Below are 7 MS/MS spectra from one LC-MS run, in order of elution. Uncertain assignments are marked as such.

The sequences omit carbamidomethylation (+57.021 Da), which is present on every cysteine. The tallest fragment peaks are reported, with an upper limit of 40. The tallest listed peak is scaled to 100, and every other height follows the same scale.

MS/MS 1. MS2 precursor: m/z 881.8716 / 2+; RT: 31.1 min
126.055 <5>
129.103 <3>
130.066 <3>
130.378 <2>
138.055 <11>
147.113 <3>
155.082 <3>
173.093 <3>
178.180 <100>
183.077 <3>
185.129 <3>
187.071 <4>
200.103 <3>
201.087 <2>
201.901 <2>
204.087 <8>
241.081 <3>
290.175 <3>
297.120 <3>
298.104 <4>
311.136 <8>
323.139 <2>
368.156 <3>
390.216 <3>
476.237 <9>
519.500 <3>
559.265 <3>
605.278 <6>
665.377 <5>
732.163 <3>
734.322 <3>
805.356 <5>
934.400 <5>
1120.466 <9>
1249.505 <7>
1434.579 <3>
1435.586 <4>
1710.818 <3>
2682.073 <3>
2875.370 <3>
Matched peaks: 129.10 (y1-H2O); 147.11 (y1); 173.09 (a2); 183.08 (b2-H2O); 201.09 (b2); 290.18 (y2); 311.14 (b3-H2O); 368.16 (b4-H2O); 476.24 (y4); 605.28 (y5); 734.32 (y6); 805.36 (y7); 934.40 (y8); 1120.47 (y10); 1249.51 (y11); 1434.58 (y13); 1435.59 (y13 M+1)
Leading candidate: EAQGQEGEEAEEGEE[+14.0157]K
Estimated confidence: more likely than not
Also possible: EAQGQEGEEAEEGE[+14.0157]EK (less likely)

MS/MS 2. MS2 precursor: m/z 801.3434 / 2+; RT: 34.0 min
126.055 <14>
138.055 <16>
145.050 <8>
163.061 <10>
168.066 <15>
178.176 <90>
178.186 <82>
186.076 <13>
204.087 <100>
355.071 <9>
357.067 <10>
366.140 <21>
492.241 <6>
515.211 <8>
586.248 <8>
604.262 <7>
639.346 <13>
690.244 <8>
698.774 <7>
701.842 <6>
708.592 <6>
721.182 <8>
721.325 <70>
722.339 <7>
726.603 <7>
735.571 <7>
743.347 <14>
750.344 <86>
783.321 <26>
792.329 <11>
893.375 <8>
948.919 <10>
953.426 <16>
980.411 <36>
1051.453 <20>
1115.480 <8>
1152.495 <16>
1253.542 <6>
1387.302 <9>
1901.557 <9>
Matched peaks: 604.26 (b7-H2O); 639.35 (y6); 792.33 (p-H2O++); 893.38 (y8); 980.41 (y9); 1051.45 (y10); 1152.50 (y11); 1253.54 (y12)
Leading candidate: SSSSTTASSS[+79.9663]PSTVVH
Estimated confidence: more likely than not
Also possible: SSSSTTASS[+79.9663]SPSTVVH (less likely)

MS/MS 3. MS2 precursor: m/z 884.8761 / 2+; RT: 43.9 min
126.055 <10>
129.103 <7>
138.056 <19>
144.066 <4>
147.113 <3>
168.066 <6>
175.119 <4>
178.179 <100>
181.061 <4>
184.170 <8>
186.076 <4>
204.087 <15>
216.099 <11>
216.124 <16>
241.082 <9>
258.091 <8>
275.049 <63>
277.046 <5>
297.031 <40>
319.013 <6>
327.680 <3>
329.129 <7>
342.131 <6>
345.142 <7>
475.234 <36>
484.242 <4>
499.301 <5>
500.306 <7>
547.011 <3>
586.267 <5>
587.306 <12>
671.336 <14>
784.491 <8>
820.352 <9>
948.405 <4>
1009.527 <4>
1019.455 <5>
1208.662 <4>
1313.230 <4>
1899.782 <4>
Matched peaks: 129.10 (y1-H2O); 147.11 (y1); 216.10 (b2); 345.14 (b3); 475.23 (y4); 586.27 (y5-H2O); 820.35 (y7); 948.41 (y8); 1019.46 (y9)
Leading candidate: SQEEEFAQSEEPCAK
Estimated confidence: almost certain
Also possible: none close
Error: +6.7 ppm

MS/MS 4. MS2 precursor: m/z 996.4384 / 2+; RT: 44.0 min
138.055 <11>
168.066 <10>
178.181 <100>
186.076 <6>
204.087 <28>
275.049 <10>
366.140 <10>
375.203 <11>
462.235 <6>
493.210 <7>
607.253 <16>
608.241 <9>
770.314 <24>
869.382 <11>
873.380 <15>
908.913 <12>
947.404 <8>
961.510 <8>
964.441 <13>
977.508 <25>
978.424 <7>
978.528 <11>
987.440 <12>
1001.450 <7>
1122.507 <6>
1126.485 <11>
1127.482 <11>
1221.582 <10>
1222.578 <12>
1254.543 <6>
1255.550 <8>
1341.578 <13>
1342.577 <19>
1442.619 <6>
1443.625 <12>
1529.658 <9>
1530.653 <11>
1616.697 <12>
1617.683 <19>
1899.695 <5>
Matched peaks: 375.20 (b3); 462.24 (b4); 493.21 (y4); 607.25 (y5); 770.31 (y6); 869.38 (y7); 873.38 (y15++); 978.42 (b9-NH3); 987.44 (p-H2O++); 1126.49 (y9); 1127.48 (y9 M+1); 1222.58 (b11); 1255.55 (y10); 1342.58 (y11); 1443.63 (y12); 1530.65 (y13); 1617.68 (y14)
Leading candidate: VFQSSTSQ[+0.9840]EQVYNDCAK
Estimated confidence: about even
Also possible: VFQSSTSQEQVYNDCAK via the M+1 peak (less likely); VFQSSTSQEQ[+0.9840]VYNDCAK (less likely)

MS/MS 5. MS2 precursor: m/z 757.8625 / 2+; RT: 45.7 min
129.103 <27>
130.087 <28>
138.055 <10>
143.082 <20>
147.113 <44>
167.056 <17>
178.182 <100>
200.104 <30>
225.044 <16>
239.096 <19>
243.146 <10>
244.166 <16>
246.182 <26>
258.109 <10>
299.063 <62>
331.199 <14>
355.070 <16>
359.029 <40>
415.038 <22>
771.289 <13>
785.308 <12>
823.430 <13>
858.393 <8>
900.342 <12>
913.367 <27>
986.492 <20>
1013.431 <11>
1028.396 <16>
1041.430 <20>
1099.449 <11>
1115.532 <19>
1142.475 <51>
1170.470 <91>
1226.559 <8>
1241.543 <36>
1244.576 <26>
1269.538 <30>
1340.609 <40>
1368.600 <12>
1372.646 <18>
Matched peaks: none made
Leading candidate: not identified

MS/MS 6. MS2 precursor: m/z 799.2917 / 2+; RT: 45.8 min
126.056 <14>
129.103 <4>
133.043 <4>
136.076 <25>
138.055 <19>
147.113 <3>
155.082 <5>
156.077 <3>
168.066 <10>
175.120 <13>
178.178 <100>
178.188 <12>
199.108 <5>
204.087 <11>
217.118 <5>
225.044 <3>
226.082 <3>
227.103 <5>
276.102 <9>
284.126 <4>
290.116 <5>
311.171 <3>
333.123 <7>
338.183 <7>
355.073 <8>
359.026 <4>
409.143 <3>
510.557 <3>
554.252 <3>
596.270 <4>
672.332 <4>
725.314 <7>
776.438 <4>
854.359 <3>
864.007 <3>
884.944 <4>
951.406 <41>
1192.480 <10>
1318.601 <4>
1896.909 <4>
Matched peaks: 136.08 (Y immonium); 175.12 (y1); 290.12 (b3-H2O); 338.18 (y2); 596.27 (y4); 725.31 (y5); 854.36 (y6); 951.41 (y7); 1192.48 (y10-H3PO4)
Leading candidate: GSYGS[+79.9663]DPEEEEYR
Estimated confidence: highly likely
Also possible: none close
Error: +4.5 ppm

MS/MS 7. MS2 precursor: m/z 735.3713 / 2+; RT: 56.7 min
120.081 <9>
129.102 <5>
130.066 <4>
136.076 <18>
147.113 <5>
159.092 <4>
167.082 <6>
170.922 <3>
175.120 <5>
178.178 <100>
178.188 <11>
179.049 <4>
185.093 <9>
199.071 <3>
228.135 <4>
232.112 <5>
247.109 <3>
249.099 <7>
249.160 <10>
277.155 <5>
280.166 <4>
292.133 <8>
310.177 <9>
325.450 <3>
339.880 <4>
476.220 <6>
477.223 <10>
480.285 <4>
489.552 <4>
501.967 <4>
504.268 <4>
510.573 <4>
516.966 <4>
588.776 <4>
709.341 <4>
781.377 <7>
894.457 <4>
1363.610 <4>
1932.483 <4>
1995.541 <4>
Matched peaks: 129.10 (y1-H2O); 136.08 (Y immonium); 147.11 (y1); 249.16 (a2); 277.16 (b2); 310.18 (y2); 480.29 (y4); 781.38 (y7); 894.46 (y8)
Leading candidate: IYNANIDDAGIYK
Estimated confidence: highly likely
Also possible: none close
Error: +5.6 ppm

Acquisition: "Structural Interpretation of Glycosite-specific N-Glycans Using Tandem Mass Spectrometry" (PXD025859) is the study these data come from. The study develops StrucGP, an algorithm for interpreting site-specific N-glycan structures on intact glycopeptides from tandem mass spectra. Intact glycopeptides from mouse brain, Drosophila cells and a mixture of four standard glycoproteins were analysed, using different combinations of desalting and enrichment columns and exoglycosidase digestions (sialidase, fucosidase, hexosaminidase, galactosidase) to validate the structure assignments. Experimental condition: organism: Mus musculus; material: brain; treatment: fucosidase. The enzyme used for digestion was trypsin. The measurements used Orbitrap Fusion Lumos as the mass spectrometer and HCD for fragmentation.